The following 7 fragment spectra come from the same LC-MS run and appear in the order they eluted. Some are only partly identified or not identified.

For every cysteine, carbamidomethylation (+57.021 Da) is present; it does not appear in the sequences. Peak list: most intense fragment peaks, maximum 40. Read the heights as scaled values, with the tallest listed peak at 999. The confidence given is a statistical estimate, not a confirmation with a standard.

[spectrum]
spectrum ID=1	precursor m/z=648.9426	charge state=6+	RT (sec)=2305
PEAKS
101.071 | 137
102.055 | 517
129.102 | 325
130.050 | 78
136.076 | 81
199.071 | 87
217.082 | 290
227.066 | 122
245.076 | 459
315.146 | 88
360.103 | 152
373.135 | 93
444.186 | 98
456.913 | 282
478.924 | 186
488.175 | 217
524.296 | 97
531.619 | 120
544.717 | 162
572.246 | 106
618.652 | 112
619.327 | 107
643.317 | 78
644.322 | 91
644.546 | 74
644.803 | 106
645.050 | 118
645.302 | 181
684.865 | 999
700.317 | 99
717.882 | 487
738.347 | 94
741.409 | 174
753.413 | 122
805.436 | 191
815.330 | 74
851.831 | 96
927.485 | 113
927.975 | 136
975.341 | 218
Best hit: WQEQQDEDEDEDEDDEDEQIPSHP(ox)PRRPSHGK (0.10) or WQEQQDEDEDEDEDDEDEQIPSHPP(ox)RRPSHGK (0.10) or WQEQQDEDEDEDEDDEDEQIPSHPPRRP(ox)SHGK (0.10) or WQEQQDEDEDEDEDDEDEQIPSHPPRRPSH(ox)GK (0.05)
Fragment assignments for the first candidate: 101.071: immonium Q, 102.055: immonium E, 129.102: y_1-H2O, 315.146: b_2, 360.103: int(DED), 373.135: int(QDE), 444.186: b_3, 456.913: y_12³⁺, 524.296: y_9²⁺, 572.246: b_4, 618.652: y_16³⁺, 684.865: y_12²⁺, 700.317: b_5, 738.347: y_19³⁺, 741.409: y_13²⁺, 805.436: y_14²⁺, 815.330: b_6, 927.485: y_16²⁺

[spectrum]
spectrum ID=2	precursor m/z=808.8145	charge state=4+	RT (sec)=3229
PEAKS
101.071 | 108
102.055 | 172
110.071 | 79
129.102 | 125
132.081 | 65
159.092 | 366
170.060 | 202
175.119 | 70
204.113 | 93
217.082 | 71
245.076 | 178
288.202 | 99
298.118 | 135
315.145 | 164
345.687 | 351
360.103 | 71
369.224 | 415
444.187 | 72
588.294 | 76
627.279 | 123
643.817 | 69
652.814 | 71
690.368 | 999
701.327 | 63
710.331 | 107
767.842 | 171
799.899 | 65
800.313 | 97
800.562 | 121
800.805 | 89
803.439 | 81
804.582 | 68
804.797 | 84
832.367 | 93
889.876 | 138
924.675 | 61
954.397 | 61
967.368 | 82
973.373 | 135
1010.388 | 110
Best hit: WQEQQDEDEDEDEDDEDEQIPSHPPR plus a sodium ion in place of a proton (+21.982 Da), site not determined (0.90)
Fragment assignments: 101.071: immonium Q, 102.055: immonium E, 110.071: immonium H, 159.092: immonium W, 175.119: y_1, 217.082: int(DE-CO), 245.076: int(DE), 298.118: b_2-NH3, 315.145: b_2, 345.687: y_6²⁺, 360.103: int(DED), 369.224: y_3, 444.187: b_3, 588.294: y_10²⁺, 652.814: y_11²⁺, 690.368: y_6, 701.327: y_12-H2O²⁺, 710.331: y_12²⁺, 767.842: y_13²⁺, 832.367: y_14²⁺, 889.876: y_15²⁺, 954.397: y_16²⁺, 973.373: y_24³⁺

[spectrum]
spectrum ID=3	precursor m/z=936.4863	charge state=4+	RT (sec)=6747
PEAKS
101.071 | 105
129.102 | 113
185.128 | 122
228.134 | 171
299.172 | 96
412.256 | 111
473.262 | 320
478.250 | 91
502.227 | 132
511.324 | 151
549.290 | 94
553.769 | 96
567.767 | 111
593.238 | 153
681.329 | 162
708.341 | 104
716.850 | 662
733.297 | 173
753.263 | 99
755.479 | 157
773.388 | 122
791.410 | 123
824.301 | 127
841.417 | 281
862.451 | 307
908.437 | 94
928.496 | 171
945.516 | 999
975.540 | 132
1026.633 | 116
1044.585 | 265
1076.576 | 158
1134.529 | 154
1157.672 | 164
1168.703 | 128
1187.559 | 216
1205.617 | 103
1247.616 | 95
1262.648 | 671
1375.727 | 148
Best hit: ALVQVVNCN(deam)GERVFDGELQEGGVLIVPQNFAVAAK picked at isotope +1 (0.35) or ALVQVVN(deam)CN(deam)GERVFDGELQEGGVLIVPQNFAVAAK (0.10) or ALVQVVN(deam)CNGERVFDGELQEGGVLIVPQNFAVAAK picked at isotope +1 (0.05)
Fragment assignments for the first candidate: 101.071: immonium Q, 129.102: y_1-H2O, 185.128: b_2, 412.256: b_4, 473.262: y_9²⁺, 511.324: b_5, 928.496: y_9-NH3, 945.516: y_9, 1044.585: y_10, 1157.672: y_11

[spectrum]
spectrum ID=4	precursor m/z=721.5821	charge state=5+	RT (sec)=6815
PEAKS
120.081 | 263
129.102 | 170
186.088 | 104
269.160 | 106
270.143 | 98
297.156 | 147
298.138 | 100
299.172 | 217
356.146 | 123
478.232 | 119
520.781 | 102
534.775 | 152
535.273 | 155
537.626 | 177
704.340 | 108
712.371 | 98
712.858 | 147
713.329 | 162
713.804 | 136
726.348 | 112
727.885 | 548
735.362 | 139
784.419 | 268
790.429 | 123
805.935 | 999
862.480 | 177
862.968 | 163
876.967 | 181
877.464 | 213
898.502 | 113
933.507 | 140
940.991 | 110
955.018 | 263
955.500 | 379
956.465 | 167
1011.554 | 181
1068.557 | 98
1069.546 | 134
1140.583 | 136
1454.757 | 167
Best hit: TNDRPSIGNLAGANSLLNALPEEVIQQT(-h2o)FNLRR (0.20) or TNDRPSIGNLAGANSLLNALPE(-h2o)EVIQQTFNLRR (0.10) or TNDRPSIGNLAGANSLLNALPEE(-h2o)VIQQTFNLRR (0.10)
Fragment assignments for the first candidate: 120.081: immonium F, 478.232: b_9²⁺, 534.775: b_10²⁺, 535.273: b_10²⁺ 13C, 726.348: b_15-NH3²⁺, 862.968: y_14²⁺, 898.502: y_15²⁺, 955.500: y_16²⁺, 1068.557: b_10

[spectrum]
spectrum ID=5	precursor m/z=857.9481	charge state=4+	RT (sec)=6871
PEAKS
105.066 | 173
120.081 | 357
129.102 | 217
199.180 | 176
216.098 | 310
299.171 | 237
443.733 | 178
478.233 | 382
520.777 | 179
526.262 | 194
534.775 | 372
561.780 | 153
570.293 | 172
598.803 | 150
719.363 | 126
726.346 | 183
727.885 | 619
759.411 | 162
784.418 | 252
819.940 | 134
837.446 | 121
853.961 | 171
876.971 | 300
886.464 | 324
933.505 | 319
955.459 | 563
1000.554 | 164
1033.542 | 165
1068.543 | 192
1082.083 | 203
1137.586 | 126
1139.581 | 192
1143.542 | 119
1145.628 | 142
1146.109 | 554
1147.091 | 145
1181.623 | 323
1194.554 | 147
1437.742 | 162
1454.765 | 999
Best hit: TNDRPSIGNLAGANS(-h2o)LLNALPEEVIQHTFNLK (0.35)
Fragment assignments: 120.081: immonium F, 129.102: y_1-H2O, 216.098: b_2, 299.171: int(NLA), 478.233: b_9²⁺, 526.262: b_10-NH3²⁺, 534.775: b_10²⁺, 561.780: b_11-NH3²⁺, 570.293: b_11²⁺, 598.803: b_12²⁺, 719.363: y_12-NH3²⁺, 727.885: y_12²⁺, 759.411: y_6, 784.418: y_13²⁺, 819.940: y_14²⁺, 876.971: y_15²⁺, 933.505: y_16²⁺, 955.459: b_9, 1000.554: y_8, 1068.543: b_10, 1139.581: b_11, 1437.742: y_12-NH3, 1454.765: y_12

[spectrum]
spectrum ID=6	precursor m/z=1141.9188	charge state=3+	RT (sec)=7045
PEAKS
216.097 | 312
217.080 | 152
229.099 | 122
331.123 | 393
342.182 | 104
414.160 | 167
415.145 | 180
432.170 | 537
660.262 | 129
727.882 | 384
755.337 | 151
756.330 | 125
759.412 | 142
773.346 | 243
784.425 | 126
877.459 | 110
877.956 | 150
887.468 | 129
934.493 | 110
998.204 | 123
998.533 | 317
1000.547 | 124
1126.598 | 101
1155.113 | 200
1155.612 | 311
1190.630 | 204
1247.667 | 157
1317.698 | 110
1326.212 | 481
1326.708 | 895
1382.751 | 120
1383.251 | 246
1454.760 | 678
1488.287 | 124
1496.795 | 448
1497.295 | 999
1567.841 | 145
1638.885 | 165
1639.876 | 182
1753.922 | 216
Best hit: TNDTPMIGTLAGANSLLN(deam)ALPEEVIQHTFNLK (0.85)
Formula: C150H243N39O50S; Intensity explained: 93%
Fragment assignments: 216.097: b_2, 217.080: int(DT), 229.099: int(PM), 331.123: b_3, 342.182: int(PMI), 414.160: b_4-H2O, 415.145: b_4-NH3, 432.170: b_4, 660.262: b_6, 727.882: y_12²⁺, 755.337: b_7-H2O, 756.330: b_7-NH3, 759.412: y_6, 773.346: b_7, 784.425: y_13²⁺, 877.459: y_15²⁺, 877.956: y_15²⁺ 13C, 887.468: y_7, 1000.547: y_8, 1126.598: y_20²⁺, 1155.113: y_21²⁺, 1155.612: y_21²⁺ 13C, 1190.630: y_22²⁺, 1317.698: y_25-NH3²⁺, 1326.212: y_25²⁺, 1326.708: y_25²⁺ 13C, 1382.751: y_26²⁺, 1383.251: y_26²⁺ 13C, 1454.760: y_12, 1488.287: y_28-NH3²⁺, 1496.795: y_28²⁺, 1497.295: y_28²⁺ 13C, 1567.841: y_13, 1638.885: y_14, 1639.876: y_14 13C, 1753.922: y_15

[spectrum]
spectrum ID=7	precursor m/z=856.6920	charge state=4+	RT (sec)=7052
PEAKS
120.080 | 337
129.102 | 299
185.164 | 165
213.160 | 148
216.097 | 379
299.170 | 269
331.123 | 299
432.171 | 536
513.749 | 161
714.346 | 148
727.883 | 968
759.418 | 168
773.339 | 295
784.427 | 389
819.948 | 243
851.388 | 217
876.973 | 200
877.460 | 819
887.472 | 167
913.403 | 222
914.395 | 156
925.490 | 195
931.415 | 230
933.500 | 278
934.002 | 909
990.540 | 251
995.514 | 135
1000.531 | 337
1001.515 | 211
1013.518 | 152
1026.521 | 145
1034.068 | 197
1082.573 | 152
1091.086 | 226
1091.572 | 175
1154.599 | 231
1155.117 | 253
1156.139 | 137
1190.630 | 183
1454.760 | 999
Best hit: TNDTPMIGTLAGANSLLN(deam)ALPEEVIQHTFNLK (0.98)
Formula: C150H243N39O50S; Intensity explained: 77%
Fragment assignments: 120.080: immonium F, 129.102: y_1-H2O, 185.164: int(VI-CO), 213.160: int(VI), 216.097: b_2, 331.123: b_3, 432.171: b_4, 727.883: y_12²⁺, 759.418: y_6, 773.339: b_7, 784.427: y_13²⁺, 819.948: y_14²⁺, 877.460: y_15²⁺, 887.472: y_7, 913.403: b_9-H2O, 914.395: b_9-NH3, 925.490: y_16-NH3²⁺, 931.415: b_9, 934.002: y_16²⁺, 990.540: y_17²⁺, 1034.068: y_18²⁺, 1082.573: y_19-NH3²⁺, 1091.086: y_19²⁺, 1155.117: y_21²⁺, 1190.630: y_22²⁺, 1454.760: y_12

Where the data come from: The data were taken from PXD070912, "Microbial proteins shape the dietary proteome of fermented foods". The sample: material: tempeh; extract: SDS lysate, S-Trap tryptic peptides. The sample was digested using trypsin. Tandem mass spectra were obtained on Orbitrap Exploris 480 by means of HCD fragmentation.